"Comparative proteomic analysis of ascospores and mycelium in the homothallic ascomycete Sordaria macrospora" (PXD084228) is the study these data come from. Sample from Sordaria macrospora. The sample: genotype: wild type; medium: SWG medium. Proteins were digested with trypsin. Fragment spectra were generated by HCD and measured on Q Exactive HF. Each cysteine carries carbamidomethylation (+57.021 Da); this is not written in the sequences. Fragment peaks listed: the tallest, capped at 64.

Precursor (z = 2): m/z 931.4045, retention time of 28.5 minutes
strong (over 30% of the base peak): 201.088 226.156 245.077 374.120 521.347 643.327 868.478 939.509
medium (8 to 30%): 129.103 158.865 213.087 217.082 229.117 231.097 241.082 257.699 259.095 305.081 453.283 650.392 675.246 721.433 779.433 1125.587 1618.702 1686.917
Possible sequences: {"DEEM(ox)TDADAPKPVVEEA": "good, 90%"}
Modified residues: oxidation on M4; Formula: C76H120N18O34S; Explained intensity: 73%; From protein: Heat shock protein Hsp88 (SMACR_01721, A0A8S8ZYJ1); Protein's organism: Sordaria macrospora; Measured neutral mass: 1860.794 Da; Stretches of unproven order: D1-E2, M4-D6, A7-D8, P10-K11, P12-A17
Explained peaks:
ion	m/z
y6	643.327
y8	868.478
y9	939.509
y11	1125.587
b2	245.077
b3	374.120
y2-H2O	201.088
a2	217.082
int PK	226.156
int VE	229.117
int EE-CO	231.097
int EE-H2O	241.082
int EE	259.095
int PKPVV	521.347
int PKPVVE	650.392